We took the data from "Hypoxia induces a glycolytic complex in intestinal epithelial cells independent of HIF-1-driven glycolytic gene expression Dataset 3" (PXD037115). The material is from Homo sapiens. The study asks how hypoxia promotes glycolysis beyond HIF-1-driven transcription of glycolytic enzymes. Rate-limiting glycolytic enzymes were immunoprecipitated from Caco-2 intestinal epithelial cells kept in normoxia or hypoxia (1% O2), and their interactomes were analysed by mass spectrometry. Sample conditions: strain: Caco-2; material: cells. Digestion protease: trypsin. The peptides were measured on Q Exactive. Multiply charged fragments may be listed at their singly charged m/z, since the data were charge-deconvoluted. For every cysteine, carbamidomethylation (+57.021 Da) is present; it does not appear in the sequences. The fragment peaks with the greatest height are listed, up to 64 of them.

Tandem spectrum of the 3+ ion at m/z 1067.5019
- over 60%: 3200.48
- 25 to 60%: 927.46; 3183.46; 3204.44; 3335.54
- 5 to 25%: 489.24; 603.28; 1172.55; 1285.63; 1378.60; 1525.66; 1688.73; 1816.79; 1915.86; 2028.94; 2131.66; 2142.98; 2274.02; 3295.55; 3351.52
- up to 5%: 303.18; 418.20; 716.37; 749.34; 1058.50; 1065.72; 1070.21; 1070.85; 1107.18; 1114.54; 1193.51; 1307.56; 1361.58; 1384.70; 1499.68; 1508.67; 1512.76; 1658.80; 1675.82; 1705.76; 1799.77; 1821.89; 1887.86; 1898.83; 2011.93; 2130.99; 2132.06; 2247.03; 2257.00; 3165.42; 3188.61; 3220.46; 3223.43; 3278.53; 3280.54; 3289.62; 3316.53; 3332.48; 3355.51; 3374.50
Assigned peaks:
y3: 303.18
y19: 1816.79
y20: 1915.86
b12: 1285.63
b13: 1384.70
b24++: 1172.55
y19-NH3: 1799.77
y20-NH3: 1898.83
p: 3200.48
Matches:
  [Acetyl]-MLGSSVKSVQPEVELSSGGGDEGADEPRGAGR: 25%
Precursor neutral mass: 3199.484 Da